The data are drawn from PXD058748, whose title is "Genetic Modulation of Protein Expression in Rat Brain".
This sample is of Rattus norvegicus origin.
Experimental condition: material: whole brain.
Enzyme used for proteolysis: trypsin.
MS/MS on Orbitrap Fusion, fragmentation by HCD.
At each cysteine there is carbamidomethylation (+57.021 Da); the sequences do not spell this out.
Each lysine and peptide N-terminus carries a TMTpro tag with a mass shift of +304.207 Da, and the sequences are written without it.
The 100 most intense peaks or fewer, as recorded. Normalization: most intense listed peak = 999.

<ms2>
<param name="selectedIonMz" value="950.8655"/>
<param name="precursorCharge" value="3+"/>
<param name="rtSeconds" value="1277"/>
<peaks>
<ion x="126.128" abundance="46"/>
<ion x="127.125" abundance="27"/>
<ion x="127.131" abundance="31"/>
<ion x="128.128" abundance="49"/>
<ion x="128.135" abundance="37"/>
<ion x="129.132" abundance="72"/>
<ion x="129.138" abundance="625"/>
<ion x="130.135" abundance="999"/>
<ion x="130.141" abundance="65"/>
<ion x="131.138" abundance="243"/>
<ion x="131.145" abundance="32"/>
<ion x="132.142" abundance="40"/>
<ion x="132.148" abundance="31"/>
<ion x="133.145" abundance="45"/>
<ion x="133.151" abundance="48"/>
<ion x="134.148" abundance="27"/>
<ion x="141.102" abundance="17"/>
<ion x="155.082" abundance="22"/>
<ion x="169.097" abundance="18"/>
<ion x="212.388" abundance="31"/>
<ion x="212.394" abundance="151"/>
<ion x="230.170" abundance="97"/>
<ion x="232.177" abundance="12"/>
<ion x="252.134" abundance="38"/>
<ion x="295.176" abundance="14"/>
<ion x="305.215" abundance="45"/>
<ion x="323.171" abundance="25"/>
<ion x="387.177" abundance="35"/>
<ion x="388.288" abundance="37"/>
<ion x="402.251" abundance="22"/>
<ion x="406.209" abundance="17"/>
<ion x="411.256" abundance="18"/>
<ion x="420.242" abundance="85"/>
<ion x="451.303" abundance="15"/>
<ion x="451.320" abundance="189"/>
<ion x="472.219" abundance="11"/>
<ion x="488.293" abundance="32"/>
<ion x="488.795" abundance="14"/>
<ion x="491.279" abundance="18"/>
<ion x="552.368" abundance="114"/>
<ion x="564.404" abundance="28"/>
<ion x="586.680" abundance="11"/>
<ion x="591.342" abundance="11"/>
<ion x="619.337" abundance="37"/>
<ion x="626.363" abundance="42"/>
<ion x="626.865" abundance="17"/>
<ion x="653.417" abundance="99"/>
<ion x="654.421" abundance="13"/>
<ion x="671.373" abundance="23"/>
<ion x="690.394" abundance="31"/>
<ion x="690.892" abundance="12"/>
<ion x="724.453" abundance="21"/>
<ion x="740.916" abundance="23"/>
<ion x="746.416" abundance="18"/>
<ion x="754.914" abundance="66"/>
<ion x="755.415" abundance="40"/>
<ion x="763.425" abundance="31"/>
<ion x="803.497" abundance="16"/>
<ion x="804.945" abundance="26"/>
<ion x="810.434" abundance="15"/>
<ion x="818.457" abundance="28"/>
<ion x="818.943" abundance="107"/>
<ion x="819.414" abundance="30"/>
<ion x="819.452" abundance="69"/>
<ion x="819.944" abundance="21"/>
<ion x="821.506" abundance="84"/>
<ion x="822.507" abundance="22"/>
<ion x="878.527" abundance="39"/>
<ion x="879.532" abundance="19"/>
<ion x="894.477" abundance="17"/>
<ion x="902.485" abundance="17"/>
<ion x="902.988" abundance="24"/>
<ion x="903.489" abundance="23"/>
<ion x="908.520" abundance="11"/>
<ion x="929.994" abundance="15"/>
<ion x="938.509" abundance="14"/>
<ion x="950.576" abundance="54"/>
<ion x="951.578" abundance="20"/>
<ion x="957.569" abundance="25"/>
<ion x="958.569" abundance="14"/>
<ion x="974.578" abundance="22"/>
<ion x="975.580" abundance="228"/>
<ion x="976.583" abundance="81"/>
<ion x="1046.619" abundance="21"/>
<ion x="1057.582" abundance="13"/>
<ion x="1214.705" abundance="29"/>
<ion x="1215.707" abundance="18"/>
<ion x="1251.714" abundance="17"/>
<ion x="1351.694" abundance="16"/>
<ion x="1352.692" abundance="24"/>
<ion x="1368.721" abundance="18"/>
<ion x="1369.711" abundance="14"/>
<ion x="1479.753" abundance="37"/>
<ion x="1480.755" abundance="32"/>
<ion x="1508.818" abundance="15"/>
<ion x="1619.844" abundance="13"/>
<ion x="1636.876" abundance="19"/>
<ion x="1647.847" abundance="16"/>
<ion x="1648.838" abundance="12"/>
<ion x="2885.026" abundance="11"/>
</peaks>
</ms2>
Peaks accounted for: 126.13 reporter ion | 127.13 reporter ion | 127.13 reporter ion | 128.13 reporter ion | 128.14 reporter ion | 129.13 reporter ion | 129.14 reporter ion | 130.14 reporter ion | 130.14 reporter ion | 131.14 reporter ion | 131.15 reporter ion | 132.14 reporter ion | 132.15 reporter ion | 133.15 reporter ion | 133.15 reporter ion | 134.15 reporter ion | 141.10 PA-CO internal | 155.08 PG internal | 169.10 PA internal | 252.13 PGP internal | 305.22 whole tag | 323.17 APGP internal | 402.25 y5-H2O^2+ | 411.26 y5^2+ | 420.24 b1 | 451.32 y1 | 488.29 y7^2+ | 488.80 y7^2+ isotope | 491.28 b2 | 552.37 y2 | 591.34 a3 | 619.34 b3 | 626.36 b6^2+ | 626.87 b6^2+ isotope | 653.42 y3 | 654.42 y3 isotope | 690.39 b7^2+ | 690.89 b7^2+ isotope | 724.45 y4 | 754.91 b8^2+ | 755.42 b8^2+ isotope | 803.50 y5-H2O | 810.43 b9-NH3^2+ | 818.94 b9^2+ | 819.41 b5 | 819.45 EKQE internal | 821.51 y5 | 822.51 y5 isotope | 878.53 y6 | 879.53 y6 isotope | 894.48 b11-NH3^2+ | 902.99 b11^2+ | 903.49 b11^2+ isotope | 929.99 b12-NH3^2+ | 938.51 b12^2+ | 957.57 y7-H2O | 958.57 y7-H2O isotope | 975.58 y7 | 976.58 y7 isotope | 1046.62 y8 | 1214.71 y10 | 1215.71 y10 isotope | 1251.71 b6 | 1508.82 b8 | 1619.84 b9-NH3 | 1636.88 b9
Call: DAQAEKQEQPAAPGPATTK
Chance of being right: 0.99
Theoretical neutral mass: 2849.5705 Da | Intensity explained: 82% | Bond coverage: 16 of 18 | Organism: Rattus norvegicus | Observed mass: 2849.575 Da